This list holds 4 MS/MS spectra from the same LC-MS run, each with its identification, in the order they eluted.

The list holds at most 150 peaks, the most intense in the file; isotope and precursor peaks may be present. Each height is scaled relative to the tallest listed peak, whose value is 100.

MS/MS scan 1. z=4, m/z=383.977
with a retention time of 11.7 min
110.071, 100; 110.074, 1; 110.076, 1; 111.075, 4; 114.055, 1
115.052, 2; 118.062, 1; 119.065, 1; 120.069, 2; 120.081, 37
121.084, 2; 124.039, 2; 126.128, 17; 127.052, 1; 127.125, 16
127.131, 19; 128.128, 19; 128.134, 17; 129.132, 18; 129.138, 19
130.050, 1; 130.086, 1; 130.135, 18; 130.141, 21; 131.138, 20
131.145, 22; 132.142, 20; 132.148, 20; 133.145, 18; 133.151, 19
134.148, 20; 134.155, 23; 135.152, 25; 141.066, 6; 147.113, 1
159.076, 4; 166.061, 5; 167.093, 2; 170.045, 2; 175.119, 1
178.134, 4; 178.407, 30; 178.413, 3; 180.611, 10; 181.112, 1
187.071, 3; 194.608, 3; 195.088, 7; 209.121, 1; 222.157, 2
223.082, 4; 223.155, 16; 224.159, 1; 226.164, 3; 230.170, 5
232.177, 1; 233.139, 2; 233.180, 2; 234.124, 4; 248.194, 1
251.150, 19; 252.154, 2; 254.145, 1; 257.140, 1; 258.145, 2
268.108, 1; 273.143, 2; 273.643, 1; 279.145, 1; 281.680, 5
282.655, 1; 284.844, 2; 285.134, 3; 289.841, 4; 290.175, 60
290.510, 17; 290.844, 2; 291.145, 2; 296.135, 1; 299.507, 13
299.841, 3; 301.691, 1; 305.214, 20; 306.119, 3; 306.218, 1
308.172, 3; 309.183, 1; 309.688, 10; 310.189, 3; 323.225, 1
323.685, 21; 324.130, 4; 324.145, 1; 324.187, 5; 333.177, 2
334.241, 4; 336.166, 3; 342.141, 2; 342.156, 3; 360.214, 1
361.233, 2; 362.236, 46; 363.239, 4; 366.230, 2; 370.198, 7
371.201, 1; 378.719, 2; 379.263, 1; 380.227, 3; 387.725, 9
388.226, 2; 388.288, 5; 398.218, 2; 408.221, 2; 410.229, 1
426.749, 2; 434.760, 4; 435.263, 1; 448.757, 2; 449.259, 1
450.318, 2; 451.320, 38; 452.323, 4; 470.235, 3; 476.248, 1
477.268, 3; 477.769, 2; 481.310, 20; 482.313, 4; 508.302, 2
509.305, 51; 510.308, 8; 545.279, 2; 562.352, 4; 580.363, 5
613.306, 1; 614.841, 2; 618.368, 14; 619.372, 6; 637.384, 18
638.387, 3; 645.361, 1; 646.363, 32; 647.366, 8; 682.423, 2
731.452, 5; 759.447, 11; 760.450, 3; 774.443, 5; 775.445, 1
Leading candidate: [TMTpro]-GFHLHGEK[TMTpro] (0.99)
PTMs: a TMTpro tag on the N-terminus and a TMTpro tag on K8
Elemental formula: C58[13C]14H111N15[15N]4O17
Monoisotopic mass: 1531.8756 Da
Stretches of unproven order: none
Peak labels: 110.071: H immonium, 509.305: b2, 362.236: b1, 451.320: y1, 120.081: F immonium, 646.363: b3, 135.152: reporter ion, 134.155: reporter ion, 131.145: reporter ion, 130.141: reporter ion, 323.685: b3²⁺, 132.148: reporter ion, 131.138: reporter ion, 481.310: a2, 305.214: cleaved tag, 134.148: reporter ion, 132.142: reporter ion, 128.128: reporter ion, 133.151: reporter ion, 127.131: reporter ion, 251.150: internal HL, 129.138: reporter ion, 129.132: reporter ion, 130.135: reporter ion, 637.384: y3, 133.145: reporter ion, 128.134: reporter ion, 126.128: reporter ion, 223.155: internal HL-CO, 127.125: reporter ion, 618.368: a3, 299.507: b5³⁺, 759.447: b4, 387.725: y4²⁺, 510.308: b2 M+1, 647.366: b3 M+1, 195.088: internal HG, 619.372: y3-H2O, 580.363: y2, 731.452: a4, 324.187: b3²⁺ M+1, 281.680: y2-H2O²⁺, 774.443: y4, 324.130: internal HGE, 334.241: a1, 452.323: y1 M+1, 159.076: internal GE-CO, 111.075: H immonium M+1, 562.352: y2-H2O, 363.239: b1 M+1, 482.313: a2 M+1, 299.841: b5³⁺ M+1, 760.450: b4 M+1, 638.387: y3 M+1, 306.119: internal HGE-H2O, 477.268: b6²⁺, 380.227: b4²⁺, 285.134: internal FH, 308.172: internal LHG, 187.071: internal GE, 226.164: y1²⁺, 388.226: y4²⁺ M+1, 252.154: internal HL M+1, 398.218: internal FHL, 121.084: F immonium M+1, 448.757: b5²⁺, 167.093: internal HG-CO, 477.769: b6²⁺ M+1, 378.719: y4-H2O²⁺, 449.259: b5²⁺ M+1, 224.159: internal HL-CO M+1, 306.218: cleaved tag M+1, 257.140: internal FH-CO, 775.445: y4 M+1

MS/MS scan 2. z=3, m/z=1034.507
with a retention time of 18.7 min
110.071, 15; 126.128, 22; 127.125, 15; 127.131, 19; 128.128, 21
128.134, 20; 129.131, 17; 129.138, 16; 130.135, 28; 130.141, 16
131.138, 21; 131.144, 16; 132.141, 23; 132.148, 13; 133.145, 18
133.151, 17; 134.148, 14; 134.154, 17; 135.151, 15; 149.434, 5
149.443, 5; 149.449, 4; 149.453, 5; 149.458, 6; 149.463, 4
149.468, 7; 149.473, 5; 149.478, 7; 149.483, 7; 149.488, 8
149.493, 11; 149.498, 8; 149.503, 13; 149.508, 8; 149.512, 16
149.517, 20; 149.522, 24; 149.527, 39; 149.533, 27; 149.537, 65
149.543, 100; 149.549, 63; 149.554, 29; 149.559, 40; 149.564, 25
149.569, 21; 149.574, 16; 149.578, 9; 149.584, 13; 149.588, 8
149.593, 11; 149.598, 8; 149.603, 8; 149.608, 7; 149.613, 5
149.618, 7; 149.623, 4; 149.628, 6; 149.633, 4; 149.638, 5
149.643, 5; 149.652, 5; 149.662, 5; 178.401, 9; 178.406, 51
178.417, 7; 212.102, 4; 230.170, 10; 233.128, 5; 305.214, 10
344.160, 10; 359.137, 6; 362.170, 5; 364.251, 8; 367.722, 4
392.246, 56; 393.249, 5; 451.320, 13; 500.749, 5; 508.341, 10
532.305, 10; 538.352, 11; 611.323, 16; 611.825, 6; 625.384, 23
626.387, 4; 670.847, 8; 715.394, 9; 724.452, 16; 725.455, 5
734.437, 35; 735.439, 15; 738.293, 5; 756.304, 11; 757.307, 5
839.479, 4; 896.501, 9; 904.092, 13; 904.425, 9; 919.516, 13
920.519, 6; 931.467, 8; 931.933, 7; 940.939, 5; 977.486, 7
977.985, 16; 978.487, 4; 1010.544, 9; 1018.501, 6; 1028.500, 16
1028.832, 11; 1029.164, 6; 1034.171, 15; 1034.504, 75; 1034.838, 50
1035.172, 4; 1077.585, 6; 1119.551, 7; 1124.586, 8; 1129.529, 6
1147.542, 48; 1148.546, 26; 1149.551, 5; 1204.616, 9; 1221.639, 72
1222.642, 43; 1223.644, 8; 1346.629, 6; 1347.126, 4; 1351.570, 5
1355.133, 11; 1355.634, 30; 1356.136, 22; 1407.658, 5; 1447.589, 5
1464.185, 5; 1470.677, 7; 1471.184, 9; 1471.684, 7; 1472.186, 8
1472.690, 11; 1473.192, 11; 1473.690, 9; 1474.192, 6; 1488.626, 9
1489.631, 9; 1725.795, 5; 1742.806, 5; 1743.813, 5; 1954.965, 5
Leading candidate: [TMTpro]-SPPESESEPYTFSHPNNGDVSSK[TMTpro] via the M+1 peak (0.99)
PTMs: a TMTpro tag on the N-terminus and a TMTpro tag on K23
Elemental formula: C122[13C]14H204N30[15N]4O48
Monoisotopic mass: 3099.4918 Da
Protein match: CUB domain-containing protein 1 (CDCP1, Q9H5V8)
Position in protein: 797-819
Protein's organism: Homo sapiens
Stretches of unproven order: P2-E4, S5-E6, P9-Y10, T11-S13
Peak labels: 1034.504: prec³⁺ M+1, 1221.639: y9, 392.246: b1, 1034.838: prec³⁺ M+2, 1147.542: b8, 1222.642: y9 M+1, 1355.634: y22²⁺ M+1, 130.135: reporter ion, 1148.546: b8 M+1, 625.384: y3, 132.141: reporter ion, 1356.136: y22²⁺ M+2, 126.128: reporter ion, 128.128: reporter ion, 131.138: reporter ion, 128.134: reporter ion, 127.131: reporter ion, 133.145: reporter ion, 133.151: reporter ion, 129.131: reporter ion, 134.154: reporter ion, 131.144: reporter ion, 129.138: reporter ion, 130.141: reporter ion, 611.323: y9²⁺, 724.452: y4, 977.985: y15²⁺ M+1, 1028.500: prec-NH3³⁺, 127.125: reporter ion, 1034.171: prec³⁺, 135.151: reporter ion, 110.071: H immonium, 134.148: reporter ion, 132.148: reporter ion, 451.320: y1, 1028.832: prec-NH3³⁺ M+1, 1355.133: y22²⁺, 538.352: y2, 305.214: cleaved tag, 344.160: internal PYT-H2O, 896.501: y6, 1204.616: y9-NH3, 715.394: b4, 1010.544: y7, 670.847: y10-H2O²⁺, 364.251: a1, 1124.586: y8, 1223.644: y9 M+2, 931.467: b6, 1119.551: a8, 977.486: y15²⁺, 1346.629: y22-NH3²⁺, 611.825: y9²⁺ M+1, 1018.501: b7, 1029.164: prec-NH3³⁺ M+2, 1129.529: b8-H2O, 1149.551: b8 M+2, 393.249: b1 M+1, 1742.806: b13, 1743.813: b13 M+1, 1407.658: b10, 362.170: internal PYT, 725.455: y4 M+1, 1347.126: y22-NH3²⁺ M+1, 1035.172: prec³⁺ M+3, 626.387: y3 M+1, 978.487: y15²⁺ M+2, 839.479: y5

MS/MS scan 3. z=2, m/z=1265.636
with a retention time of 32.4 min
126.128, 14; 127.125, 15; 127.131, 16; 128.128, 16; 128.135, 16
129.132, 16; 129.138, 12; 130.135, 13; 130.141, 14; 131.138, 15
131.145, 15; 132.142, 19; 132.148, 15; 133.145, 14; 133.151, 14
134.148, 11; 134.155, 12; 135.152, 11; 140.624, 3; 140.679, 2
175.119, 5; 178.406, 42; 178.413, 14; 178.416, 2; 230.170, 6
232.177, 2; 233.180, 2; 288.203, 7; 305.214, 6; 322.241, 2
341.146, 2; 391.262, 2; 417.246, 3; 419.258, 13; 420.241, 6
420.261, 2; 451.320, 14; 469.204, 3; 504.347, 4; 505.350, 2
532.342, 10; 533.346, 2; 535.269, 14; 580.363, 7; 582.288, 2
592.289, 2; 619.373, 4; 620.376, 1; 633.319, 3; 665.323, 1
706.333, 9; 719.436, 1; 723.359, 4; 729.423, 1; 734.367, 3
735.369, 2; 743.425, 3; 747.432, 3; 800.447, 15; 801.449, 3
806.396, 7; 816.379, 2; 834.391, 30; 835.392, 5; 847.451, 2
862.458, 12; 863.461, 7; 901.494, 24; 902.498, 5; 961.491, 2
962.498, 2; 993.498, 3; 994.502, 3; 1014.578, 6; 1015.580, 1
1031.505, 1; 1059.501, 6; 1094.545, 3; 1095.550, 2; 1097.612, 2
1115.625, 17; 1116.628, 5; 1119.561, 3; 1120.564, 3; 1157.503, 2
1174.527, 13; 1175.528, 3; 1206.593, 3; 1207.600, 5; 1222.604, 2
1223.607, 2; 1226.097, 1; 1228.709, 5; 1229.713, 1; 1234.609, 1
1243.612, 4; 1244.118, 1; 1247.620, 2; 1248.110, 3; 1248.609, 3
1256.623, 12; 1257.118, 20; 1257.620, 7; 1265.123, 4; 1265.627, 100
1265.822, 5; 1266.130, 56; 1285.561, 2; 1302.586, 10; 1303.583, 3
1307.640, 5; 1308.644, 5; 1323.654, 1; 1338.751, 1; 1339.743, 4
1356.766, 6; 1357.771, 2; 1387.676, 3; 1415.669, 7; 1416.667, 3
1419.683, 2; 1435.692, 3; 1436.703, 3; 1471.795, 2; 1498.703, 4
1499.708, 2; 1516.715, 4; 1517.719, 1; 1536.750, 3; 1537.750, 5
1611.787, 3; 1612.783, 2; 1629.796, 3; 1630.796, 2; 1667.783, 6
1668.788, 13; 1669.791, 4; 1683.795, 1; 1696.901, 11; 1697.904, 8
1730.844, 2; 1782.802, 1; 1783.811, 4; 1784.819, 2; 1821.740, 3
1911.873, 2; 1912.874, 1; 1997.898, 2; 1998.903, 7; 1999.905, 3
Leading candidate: [TMTpro]-NISQDMTQTSGTNLTSEELR via the M+1 peak (0.90)
PTMs: a TMTpro tag on the N-terminus
Elemental formula: C96[13C]7H174N28[15N]2O41S
Monoisotopic mass: 2528.2349 Da
Protein match: Ataxin-3 (ATXN3, P54252)
Position in protein: 263-282
Protein's organism: Homo sapiens
Stretches of unproven order: G11-T12, S16-E17
Peak labels: 1265.627: prec²⁺ M+1, 1266.130: prec²⁺ M+2, 834.391: y15²⁺, 132.142: reporter ion, 127.131: reporter ion, 128.128: reporter ion, 128.135: reporter ion, 129.132: reporter ion, 131.145: reporter ion, 127.125: reporter ion, 132.148: reporter ion, 131.138: reporter ion, 130.141: reporter ion, 133.145: reporter ion, 133.151: reporter ion, 126.128: reporter ion, 419.258: b1, 130.135: reporter ion, 1668.788: y15 M+1, 134.155: reporter ion, 129.138: reporter ion, 862.458: b5, 134.148: reporter ion, 135.152: reporter ion, 532.342: b2, 1998.903: y18 M+1, 288.203: y2, 863.461: b5 M+1, 1667.783: y15, 305.214: cleaved tag, 1308.644: y12 M+1, 1307.640: y12, 1537.750: y14 M+1, 175.119: y1, 1207.600: y11 M+1, 1783.811: y16 M+1, 1265.123: prec²⁺, 504.347: a2, 619.373: b3, 1669.791: y15 M+2, 1999.905: y18 M+2, 1206.593: y11, 1436.703: y13 M+1, 1536.750: y14, 1094.545: b7, 633.319: y5, 1120.564: y10 M+1, 1119.561: y10, 993.498: b6, 734.367: y6, 417.246: y3, 994.502: b6 M+1, 1435.692: y13, 747.432: b4, 420.261: b1 M+1, 1997.898: y18, 1784.819: y16 M+2, 1095.550: b7 M+1, 1223.607: b8 M+1, 533.346: b2 M+1, 847.451: y7, 962.498: y8 M+1, 391.262: a1, 735.369: y6 M+1, 1222.604: b8, 961.491: y8, 505.350: a2 M+1, 719.436: a4, 1323.654: b9, 1782.802: y16, 620.376: b3 M+1, 729.423: b4-H2O

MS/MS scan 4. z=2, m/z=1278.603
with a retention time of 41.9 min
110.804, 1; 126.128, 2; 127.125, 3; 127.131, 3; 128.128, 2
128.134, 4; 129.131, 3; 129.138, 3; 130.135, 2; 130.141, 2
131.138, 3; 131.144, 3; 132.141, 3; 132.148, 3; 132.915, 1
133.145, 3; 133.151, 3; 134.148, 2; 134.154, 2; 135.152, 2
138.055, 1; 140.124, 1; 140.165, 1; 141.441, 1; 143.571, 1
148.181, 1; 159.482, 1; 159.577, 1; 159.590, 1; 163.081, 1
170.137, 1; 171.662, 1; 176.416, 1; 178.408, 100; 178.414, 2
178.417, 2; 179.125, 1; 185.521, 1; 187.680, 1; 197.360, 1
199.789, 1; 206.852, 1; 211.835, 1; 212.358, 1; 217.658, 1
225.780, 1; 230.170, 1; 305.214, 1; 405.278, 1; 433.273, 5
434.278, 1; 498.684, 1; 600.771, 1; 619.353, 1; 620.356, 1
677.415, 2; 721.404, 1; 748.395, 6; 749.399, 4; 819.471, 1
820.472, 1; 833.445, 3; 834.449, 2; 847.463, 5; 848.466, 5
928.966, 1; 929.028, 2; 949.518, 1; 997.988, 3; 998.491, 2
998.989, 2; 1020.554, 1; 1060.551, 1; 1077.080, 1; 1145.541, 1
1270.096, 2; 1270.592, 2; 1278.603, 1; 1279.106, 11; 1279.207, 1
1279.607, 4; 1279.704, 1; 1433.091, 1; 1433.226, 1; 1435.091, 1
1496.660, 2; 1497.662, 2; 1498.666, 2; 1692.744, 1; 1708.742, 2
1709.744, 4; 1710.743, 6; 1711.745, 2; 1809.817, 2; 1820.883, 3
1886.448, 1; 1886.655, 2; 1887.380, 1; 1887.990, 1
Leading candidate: [TMTpro]-QWEVPDTASEC[Carbamidomethyl]DSLNSSIGR via the M+1 peak (0.90)
PTMs: a TMTpro tag on the N-terminus and carbamidomethylation on C11
Elemental formula: C100[13C]7H168N28[15N]2O40S
Monoisotopic mass: 2554.1930 Da
Protein match: Stromal interaction molecule 2 (STIM2, Q9P246)
Position in protein: 587-606
Protein's organism: Homo sapiens
Stretches of unproven order: P5-D6, T7-D12, S13-R20
Peak labels: 748.395: b3, 1710.743: y16 M+2, 847.463: b4, 433.273: b1, 848.466: b4 M+1, 1709.744: y16 M+1, 749.399: b3 M+1, 128.134: reporter ion, 129.131: reporter ion, 131.138: reporter ion, 129.138: reporter ion, 132.148: reporter ion, 133.151: reporter ion, 133.145: reporter ion, 132.141: reporter ion, 131.144: reporter ion, 127.131: reporter ion, 833.445: y8, 127.125: reporter ion, 128.128: reporter ion, 130.141: reporter ion, 130.135: reporter ion, 1708.742: y16, 834.449: y8 M+1, 126.128: reporter ion, 1498.666: y14 M+2, 1497.662: y14 M+1, 134.148: reporter ion, 135.152: reporter ion, 1496.660: y14, 1711.745: y16 M+3, 134.154: reporter ion, 405.278: a1, 820.472: a4 M+1, 305.214: cleaved tag, 434.278: b1 M+1, 619.353: b2, 620.356: b2 M+1, 819.471: a4

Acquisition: This one is from Homo sapiens. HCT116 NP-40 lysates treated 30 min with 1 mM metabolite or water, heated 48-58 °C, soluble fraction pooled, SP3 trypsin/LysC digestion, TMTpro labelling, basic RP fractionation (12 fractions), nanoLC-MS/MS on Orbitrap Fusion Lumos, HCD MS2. Conditions of this sample: strain: HCT116; material: cell lysate; extract: soluble fraction after 48-58 °C heat gradient; multiplexed treatments: water control, O-acetyl-ADP-ribose, ADP-ribose, nicotinamide, NAD, AMP (1 mM each). Proteins were cut into peptides with trypsin. MS instrument: Orbitrap Fusion Lumos | fragmentation: HCD.